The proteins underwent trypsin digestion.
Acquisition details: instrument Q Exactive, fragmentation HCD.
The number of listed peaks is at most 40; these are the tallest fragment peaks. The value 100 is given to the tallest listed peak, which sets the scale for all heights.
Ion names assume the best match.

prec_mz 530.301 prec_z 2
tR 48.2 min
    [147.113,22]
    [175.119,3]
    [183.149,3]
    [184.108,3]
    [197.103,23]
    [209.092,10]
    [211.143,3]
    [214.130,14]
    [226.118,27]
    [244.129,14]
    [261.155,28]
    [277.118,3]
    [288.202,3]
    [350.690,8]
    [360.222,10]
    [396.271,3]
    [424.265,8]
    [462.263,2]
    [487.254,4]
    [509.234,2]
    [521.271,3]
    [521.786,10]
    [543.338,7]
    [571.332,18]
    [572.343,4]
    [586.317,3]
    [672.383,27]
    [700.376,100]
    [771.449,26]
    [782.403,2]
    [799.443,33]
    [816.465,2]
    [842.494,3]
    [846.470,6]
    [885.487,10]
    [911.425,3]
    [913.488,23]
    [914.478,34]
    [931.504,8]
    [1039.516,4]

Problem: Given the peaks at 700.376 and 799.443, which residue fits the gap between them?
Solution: Subtraction gives 99.067, which matches the residue mass of valine (V) (99.068).

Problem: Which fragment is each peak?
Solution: 147.113 y1, 261.155 y2, 360.222 y3, 846.470 y7, 214.130 b2, 424.265 b4, 571.332 b5, 700.376 b6, 350.690 b6++, 799.443 b7, 913.488 b8, 244.129 y2-NH3, 197.103 b2-NH3, 396.271 a4, 543.338 a5, 672.383 a6, 771.449 a7, 885.487 a8, 521.786 precursor-NH3++, 183.149 internal-PI-CO, 211.143 internal-PI, 277.118 internal-FE, 487.254 internal-PIFE

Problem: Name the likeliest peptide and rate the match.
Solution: GRPIFEVNK
Certainty: 99%